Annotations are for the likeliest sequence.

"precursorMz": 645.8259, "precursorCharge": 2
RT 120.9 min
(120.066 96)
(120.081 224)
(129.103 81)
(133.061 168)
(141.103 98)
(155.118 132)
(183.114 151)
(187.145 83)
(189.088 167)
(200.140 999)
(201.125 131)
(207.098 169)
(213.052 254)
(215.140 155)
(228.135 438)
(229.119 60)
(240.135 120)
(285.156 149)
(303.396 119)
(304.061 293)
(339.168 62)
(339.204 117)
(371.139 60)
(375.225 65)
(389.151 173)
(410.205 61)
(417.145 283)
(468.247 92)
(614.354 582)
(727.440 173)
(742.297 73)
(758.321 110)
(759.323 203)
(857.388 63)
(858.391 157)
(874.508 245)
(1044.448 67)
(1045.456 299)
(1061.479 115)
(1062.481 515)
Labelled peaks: 375.225 is y3+ +VEK | 614.354 is y6+ +PAA | 727.440 is y7+ +I | 874.508 is y8+ +F | 304.061 is b2+ +[Formyl]-C[Carbamidomethyl]D | 417.145 is b3+ +I | 129.103 is y1-H2O+ | 389.151 is a3+ | 240.135 is PAA internal | 339.204 is PAAV internal | 468.247 is PAAVE internal | 120.081 is imm. F
Call: [Formyl]-C[Carbamidomethyl]DIFIPAAVEK
Estimated confidence: 85%
Elemental formula: C58H91N13O18S
Bond coverage: 5 of 10
Protein: Glutamate dehydrogenase, mitochondrial (Gdh, P54385)
Position in protein: 368-378
Organism: Drosophila melanogaster
Residues whose order the peaks leave open: C1-D2, P6-A8, V9-K11

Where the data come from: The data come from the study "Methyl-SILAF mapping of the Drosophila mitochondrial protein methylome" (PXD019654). Sample: Drosophila melanogaster. Proteolytic enzyme: trypsin. For these spectra the fragmentation method was HCD.